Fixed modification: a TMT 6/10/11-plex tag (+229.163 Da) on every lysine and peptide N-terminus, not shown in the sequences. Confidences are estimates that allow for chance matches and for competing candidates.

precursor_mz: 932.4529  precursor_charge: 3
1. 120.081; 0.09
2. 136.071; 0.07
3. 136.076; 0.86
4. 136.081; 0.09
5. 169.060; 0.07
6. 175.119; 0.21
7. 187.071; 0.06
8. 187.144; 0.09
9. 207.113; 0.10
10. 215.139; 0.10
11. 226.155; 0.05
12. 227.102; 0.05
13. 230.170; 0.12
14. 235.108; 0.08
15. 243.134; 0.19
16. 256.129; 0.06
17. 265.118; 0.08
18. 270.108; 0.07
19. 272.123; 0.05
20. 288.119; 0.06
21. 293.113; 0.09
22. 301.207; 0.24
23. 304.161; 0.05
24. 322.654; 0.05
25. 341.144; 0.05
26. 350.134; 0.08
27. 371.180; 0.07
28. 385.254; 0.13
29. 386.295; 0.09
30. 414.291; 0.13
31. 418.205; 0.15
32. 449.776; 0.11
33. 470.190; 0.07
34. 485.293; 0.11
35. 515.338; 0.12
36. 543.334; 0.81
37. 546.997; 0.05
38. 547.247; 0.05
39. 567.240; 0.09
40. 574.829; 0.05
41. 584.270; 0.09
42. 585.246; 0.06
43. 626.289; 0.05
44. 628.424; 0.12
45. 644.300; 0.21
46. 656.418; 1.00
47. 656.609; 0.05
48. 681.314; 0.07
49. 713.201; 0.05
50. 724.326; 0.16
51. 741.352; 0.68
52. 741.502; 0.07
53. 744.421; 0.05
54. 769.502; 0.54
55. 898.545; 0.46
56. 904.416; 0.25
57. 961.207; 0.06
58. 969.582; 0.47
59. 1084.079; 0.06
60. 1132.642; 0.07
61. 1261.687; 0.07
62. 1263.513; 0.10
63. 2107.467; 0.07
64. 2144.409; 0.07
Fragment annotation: 136.076: imm Y; 169.060: internal EG-H2O; 175.119: y(1); 187.071: internal EG; 187.144: internal TL-CO; 207.113: internal AY-CO; 215.139: internal TL; 227.102: internal PE; 230.170: cleaved tag; 235.108: internal AY; 243.134: internal IE; 265.118: y(4)-H2O 2+; 270.108: internal EGT-H2O; 288.119: internal EGT; 293.113: internal YE; 301.207: b(1); 304.161: y(2); 322.654: y(5) 2+; 341.144: internal PEN; 350.134: internal YEG; 371.180: y(6) 2+; 386.295: a(2); 414.291: b(2); 418.205: y(3); 470.190: internal PENE; 515.338: a(3); 543.334: b(3); 547.247: y(4); 567.240: internal PPENE; 626.289: y(5)-H2O; 628.424: a(4); 644.300: y(5); 656.418: b(4); 724.326: y(6)-NH3; 741.352: y(6); 741.502: a(5); 769.502: b(5); 898.545: b(6); 904.416: y(7); 969.582: b(7); 1132.642: b(8); 1261.687: b(9); 1263.513: y(10)
Call: AIEILEAYEGTLEDDYPPENER
ID confidence: near certain, 99%
Formula: C120[13C]4H188N27[15N]O45; Backbone bonds with an ion: 17 of 21; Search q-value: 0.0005; Organism: Pisum sativum; Measured neutral mass: 2794.337 Da; Order not shown by the fragments: G10-L12, E13-D15

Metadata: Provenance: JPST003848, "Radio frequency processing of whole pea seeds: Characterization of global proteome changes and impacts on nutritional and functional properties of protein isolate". Origin (species): Lathyrus oleraceus subsp. oleraceus. Recorded for this sample: material: seed protein isolate. Protein digestion was performed with trypsin. The measurements used Q Exactive as the mass spectrometer and HCD for fragmentation.